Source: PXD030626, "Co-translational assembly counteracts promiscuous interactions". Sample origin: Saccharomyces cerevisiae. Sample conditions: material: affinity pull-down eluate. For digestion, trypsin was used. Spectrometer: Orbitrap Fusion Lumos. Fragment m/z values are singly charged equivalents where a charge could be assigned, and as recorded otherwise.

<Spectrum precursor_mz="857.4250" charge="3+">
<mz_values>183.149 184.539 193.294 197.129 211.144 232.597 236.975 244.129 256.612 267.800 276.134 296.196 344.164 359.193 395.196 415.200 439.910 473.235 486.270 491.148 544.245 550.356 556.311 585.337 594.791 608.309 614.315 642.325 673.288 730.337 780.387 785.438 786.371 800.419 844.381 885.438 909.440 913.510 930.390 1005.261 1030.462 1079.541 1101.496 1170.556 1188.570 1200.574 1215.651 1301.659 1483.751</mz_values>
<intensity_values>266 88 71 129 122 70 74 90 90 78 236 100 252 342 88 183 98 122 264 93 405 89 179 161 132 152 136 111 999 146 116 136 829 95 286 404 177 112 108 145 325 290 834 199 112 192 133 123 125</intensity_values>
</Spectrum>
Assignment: [Delta:H(2)C(2)]-IGM[Oxidation]AEEIVPLFQVAWNDAANPDK
Conf.: good, 90%
Mods: an acetaldehyde adduct on the N-terminus and oxidation on M3
Error: +0.3 ppm
Matched intensity: 65%
Bonds covered: 14 of 22
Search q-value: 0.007
Protein match: Acetyl-CoA carboxylase (ACC1, Q00955)
Protein positions: 1629-1651
Order not shown by the fragments: I1-G2, P9-Q12, D17-A19, P21-K23
Marked peaks: int PL-28 (183.15) | b2 (197.13) | int PL (211.14) | y2-18 (244.13) | int FQ (276.13) | b3 (344.16) | y3 (359.19) | b4 (415.20) | y4 (473.24) | int PLFQ (486.27) | b5 (544.25) | int PLFQV (585.34) | b6 (673.29) | y7 (730.34) | b7 (786.37) | y8 (844.38) | b8 (885.44) | y9 (1030.46) | y10 (1101.50) | y11 (1200.57)